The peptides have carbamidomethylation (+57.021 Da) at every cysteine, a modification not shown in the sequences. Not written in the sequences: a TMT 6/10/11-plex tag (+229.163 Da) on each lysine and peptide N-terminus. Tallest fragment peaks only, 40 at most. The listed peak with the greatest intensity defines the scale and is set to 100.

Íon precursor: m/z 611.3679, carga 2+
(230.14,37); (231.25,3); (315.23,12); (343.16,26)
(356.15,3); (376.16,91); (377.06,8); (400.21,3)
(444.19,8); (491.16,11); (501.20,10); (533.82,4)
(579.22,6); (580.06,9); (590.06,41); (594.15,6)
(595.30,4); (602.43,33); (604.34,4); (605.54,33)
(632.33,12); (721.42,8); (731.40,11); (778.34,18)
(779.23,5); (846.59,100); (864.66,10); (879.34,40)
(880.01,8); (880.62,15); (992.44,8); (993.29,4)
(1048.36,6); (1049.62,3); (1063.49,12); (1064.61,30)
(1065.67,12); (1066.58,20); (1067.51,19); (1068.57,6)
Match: TIGVMDK (0.65); else ITGVMDK (0.10)
The peaks leave doubt about the order of one residue pair.
Measured neutral mass: 1220.721 Da
Assignments, assuming the first:
| m/z | ion |
|---|---|
| 376.16 | y1 +K |
| 491.16 | y2 +D |
| 721.42 | y4 +VM |
| 778.34 | y5 +G |
| 444.19 | b2 +TI |
| 501.20 | b3 +G |
| 731.40 | b5 +VM |
| 604.34 | y3-H2O |
| 602.43 | p-H2O(2+) |
| 377.06 | y1 isotope |
| 779.23 | y5 isotope |

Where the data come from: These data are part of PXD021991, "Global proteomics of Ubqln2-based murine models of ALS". The study's record names Homo sapiens and Mus musculus. The sample: material: hippocampus; tmt channels: Ubqln2 knockout and wild type littermates mixed; method: TMT10-plex SPS-MS3, Orbitrap Fusion; fraction: 2. The protein sample was treated with trypsin for digestion. Tandem mass spectra were obtained by CID. MS2 resolution: low (0.5 m/z tolerance).